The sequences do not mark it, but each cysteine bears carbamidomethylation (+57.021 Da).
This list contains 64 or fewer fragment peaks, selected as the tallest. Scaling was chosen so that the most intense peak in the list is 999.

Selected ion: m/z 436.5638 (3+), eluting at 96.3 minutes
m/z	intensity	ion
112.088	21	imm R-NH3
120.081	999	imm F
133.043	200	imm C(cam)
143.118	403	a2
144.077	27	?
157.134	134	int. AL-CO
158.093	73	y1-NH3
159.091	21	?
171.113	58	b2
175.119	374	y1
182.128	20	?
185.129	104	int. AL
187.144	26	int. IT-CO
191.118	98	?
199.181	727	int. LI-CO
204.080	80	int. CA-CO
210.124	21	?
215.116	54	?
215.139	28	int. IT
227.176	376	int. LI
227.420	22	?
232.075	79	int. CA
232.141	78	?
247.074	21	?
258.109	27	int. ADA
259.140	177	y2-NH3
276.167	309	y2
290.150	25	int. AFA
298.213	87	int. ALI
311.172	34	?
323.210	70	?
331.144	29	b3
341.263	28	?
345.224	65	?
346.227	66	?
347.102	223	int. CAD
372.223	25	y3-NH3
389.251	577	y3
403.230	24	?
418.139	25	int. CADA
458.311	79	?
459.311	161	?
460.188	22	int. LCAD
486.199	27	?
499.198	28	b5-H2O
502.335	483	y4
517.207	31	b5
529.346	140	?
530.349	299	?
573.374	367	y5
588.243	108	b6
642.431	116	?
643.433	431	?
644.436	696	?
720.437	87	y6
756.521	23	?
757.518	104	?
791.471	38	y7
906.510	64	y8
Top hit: GLCADAFALITR (confidence 99%)
PTMs: only the fixed ones
Formula: C57H94N16O17S
Monoisotopic mass: 1306.6704 Da
Error: -0.6 ppm
Cleavages seen: 10 of 11
Protein match: ornithine decarboxylase (Pden_2321, A1B4G8)
Position in protein: 267-278

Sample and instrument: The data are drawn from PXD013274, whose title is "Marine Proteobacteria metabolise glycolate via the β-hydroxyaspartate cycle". Origin (species): Paracoccus denitrificans PD1222. The enzyme used for digestion was trypsin. MS instrument: Q Exactive.